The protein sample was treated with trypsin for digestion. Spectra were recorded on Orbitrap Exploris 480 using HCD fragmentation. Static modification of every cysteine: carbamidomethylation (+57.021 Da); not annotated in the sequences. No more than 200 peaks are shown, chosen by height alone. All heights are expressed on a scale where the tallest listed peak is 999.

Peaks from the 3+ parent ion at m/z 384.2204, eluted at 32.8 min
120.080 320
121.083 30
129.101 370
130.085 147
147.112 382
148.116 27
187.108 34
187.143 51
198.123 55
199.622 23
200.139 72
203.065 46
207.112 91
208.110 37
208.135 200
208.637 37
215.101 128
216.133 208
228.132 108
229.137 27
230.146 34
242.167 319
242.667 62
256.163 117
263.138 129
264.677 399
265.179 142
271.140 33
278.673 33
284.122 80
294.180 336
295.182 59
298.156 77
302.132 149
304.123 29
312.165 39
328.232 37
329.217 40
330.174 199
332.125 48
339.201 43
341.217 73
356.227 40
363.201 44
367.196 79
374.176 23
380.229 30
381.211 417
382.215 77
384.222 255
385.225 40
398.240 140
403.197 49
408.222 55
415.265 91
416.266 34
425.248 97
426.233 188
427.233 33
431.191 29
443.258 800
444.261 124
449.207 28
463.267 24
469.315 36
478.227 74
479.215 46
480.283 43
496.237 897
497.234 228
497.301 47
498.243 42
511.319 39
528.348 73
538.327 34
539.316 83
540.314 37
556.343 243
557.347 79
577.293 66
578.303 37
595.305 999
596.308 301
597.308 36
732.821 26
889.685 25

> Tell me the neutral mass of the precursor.
It comes to 1149.639 Da, via (m/z − 1.00728) × 3.

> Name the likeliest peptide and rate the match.
SKNLLVDSFK (near certain)

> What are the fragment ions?
147.112: y1, 294.180: y2, 381.211: y3, 496.237: y4, 595.305: y5, 298.156: y5++, 216.133: b2, 330.174: b3, 443.258: b4, 556.343: b5, 278.673: b5++, 129.101: y1-H2O, 130.085: y1-NH3, 363.201: y3-H2O, 478.227: y4-H2O, 479.215: y4-NH3, 577.293: y5-H2O, 198.123: b2-H2O, 312.165: b3-H2O, 425.248: b4-H2O, 426.233: b4-NH3, 538.327: b5-H2O, 539.316: b5-NH3, 415.265: a4, 528.348: a5, 187.108: internal VD-CO, 200.139: internal NL-CO, 203.065: internal DS, 215.101: internal VD, 228.132: internal NL, 284.122: internal VDS-H2O, 302.132: internal VDS, 341.217: internal NLL, 356.227: internal KNL, 120.080: immonium F, 121.083: immonium F 13C, 148.116: y1 13C, 229.137: internal NL 13C, 295.182: y2 13C, 382.215: y3 13C, 416.266: a4 13C, 427.233: b4-NH3 13C, 444.261: b4 13C, 540.314: b5-NH3 13C, 557.347: b5 13C, 596.308: y5 13C, 597.308: y5 13C2